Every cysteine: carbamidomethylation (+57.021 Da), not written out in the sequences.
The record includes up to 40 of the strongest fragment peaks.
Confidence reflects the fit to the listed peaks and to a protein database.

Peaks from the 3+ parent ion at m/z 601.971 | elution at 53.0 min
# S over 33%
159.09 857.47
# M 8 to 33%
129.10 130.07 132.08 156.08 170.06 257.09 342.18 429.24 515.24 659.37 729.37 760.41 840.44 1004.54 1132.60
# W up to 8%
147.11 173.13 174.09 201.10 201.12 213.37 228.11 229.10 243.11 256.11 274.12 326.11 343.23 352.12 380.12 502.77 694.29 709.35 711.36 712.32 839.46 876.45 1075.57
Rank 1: WSLGNNGAFPTCRPVK
How sure: 99%
Other candidates: none
Formula: C80H122N24O22S | Calculated mass: 1802.8886 Da | Intensity explained: 67% | Cleavages seen: 10 of 15 | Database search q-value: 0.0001
Assigned peaks: 129.10 y1-H2O; 147.11 y1; 159.09 imm W; 173.13 int SL-CO; 201.12 int SL; 243.11 int NGA; 256.11 b2-H2O; 274.12 b2; 343.23 y3; 429.24 y7++; 502.77 y8++; 515.24 int PTCR; 659.37 y5; 709.35 y13++; 711.36 int PTCRPV; 760.41 y6; 839.46 y7-H2O; 840.44 y7-NH3; 857.47 y7; 1004.54 y8; 1075.57 y9; 1132.60 y10

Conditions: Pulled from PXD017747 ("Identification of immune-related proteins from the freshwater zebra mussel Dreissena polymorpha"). Sample source (organism): Dreissena polymorpha. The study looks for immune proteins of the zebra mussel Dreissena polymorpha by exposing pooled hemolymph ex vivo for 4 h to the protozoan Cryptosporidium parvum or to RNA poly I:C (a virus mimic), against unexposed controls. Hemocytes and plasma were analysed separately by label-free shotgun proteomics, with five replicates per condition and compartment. Protein digestion was performed with trypsin. Instrument for these spectra: Q Exactive HF.